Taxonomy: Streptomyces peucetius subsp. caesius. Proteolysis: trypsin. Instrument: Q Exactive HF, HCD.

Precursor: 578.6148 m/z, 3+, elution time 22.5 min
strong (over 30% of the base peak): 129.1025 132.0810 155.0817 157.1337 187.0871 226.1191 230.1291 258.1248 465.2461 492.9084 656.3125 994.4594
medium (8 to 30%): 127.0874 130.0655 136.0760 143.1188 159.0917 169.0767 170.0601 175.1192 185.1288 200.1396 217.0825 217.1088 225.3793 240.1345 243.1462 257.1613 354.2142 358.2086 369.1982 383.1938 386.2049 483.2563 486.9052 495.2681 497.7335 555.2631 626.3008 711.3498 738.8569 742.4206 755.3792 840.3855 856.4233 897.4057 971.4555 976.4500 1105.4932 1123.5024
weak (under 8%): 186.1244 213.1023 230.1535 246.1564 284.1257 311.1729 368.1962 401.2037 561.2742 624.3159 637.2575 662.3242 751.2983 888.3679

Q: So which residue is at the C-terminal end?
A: K, that is, lysine.

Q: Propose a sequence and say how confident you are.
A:
1) AWPGAKEPGESEHGGPK (prob. 98%)

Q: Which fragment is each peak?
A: 129.1025: y1-H2O, 159.0917: imm W, 226.1191: int. PGA, 230.1291: a2, 257.1613: int. GAK, 258.1248: b2, 284.1257: int. EPG, 354.2142: int. PGAK, 358.2086: y4, 386.2049: int. GAKE, 483.2563: int. PGAKE, 492.9084: y15³⁺, 495.2681: y5, 497.7335: y10²⁺, 624.3159: y6, 626.3008: y12²⁺, 637.2575: int. PGESEH, 711.3498: y7, 738.8569: y15²⁺, 840.3855: y8, 897.4057: y9, 976.4500: y10-H2O, 994.4594: y10, 1105.4932: y11-H2O, 1123.5024: y11